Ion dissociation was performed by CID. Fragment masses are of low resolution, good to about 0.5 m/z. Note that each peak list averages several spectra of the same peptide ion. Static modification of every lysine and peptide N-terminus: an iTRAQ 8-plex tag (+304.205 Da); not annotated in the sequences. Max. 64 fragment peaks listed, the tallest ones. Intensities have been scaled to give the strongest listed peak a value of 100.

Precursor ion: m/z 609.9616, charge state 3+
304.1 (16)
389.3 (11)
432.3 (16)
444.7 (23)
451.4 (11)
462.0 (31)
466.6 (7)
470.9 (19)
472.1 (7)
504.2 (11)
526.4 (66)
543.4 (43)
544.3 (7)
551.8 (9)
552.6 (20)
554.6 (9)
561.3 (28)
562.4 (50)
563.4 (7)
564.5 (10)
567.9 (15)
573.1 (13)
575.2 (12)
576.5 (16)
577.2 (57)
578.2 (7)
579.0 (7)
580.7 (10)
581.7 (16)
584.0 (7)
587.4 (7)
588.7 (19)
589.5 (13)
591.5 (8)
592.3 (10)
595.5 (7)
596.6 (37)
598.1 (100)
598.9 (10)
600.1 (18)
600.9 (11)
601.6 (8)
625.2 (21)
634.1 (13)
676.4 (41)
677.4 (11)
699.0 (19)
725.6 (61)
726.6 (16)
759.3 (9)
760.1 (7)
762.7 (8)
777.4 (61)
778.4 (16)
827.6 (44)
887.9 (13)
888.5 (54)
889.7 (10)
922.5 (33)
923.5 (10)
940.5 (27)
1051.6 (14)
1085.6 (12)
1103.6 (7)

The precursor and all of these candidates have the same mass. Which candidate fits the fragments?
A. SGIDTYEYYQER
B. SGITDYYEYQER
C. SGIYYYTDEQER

SGIYYYTDEQER, labeled C.

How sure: 0.99
Fragment annotation:
ion	m/z
b6++	526.4
y6	777.4
b4	725.6
b7++	577.2
b5	888.5
b3	562.4
b11++	827.6
y4-H2O or y8-H2O++	543.4
y5	676.4
y4	561.3
y7	940.5
y8++	552.6
b9++	699.0
y7++	470.9
y3	432.3
b4 iso1	726.6
y2	304.1
y6 iso1	778.4
b7-H2O++	567.9
b6	1051.6
y9++	634.1
y8-H2O	1085.6
y5 iso1	677.4
y6++	389.3
b5 iso1	889.7
y8	1103.6
b3 iso1	563.4